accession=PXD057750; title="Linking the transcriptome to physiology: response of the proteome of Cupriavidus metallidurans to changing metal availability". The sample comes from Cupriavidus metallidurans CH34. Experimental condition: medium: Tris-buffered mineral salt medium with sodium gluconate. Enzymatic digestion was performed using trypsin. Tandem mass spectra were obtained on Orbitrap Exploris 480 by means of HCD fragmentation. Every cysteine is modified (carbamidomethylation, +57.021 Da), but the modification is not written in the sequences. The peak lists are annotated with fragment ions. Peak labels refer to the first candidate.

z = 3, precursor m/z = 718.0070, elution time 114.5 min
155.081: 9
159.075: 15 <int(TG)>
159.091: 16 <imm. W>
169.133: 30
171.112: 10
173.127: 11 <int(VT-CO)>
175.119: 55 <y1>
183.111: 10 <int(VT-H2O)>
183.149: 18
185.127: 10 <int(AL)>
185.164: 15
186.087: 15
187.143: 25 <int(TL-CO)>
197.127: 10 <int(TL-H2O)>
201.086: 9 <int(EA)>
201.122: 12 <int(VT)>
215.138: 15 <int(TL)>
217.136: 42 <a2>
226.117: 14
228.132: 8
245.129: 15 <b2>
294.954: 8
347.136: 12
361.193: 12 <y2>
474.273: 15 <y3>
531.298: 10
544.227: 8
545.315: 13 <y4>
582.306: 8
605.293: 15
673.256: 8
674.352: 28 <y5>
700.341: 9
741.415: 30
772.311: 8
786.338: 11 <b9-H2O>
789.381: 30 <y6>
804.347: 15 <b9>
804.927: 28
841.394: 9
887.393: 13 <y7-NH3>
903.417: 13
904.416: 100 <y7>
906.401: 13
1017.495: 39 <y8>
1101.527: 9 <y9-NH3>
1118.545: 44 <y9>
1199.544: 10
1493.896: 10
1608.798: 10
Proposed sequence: IMTTGGEGGMVTLN(+0.98)DEALWR, probability 0.98
Mods: deamidation on N14
Error: +0.7 ppm
Order taken from the database: I1-M2, T3-G9, M10-V11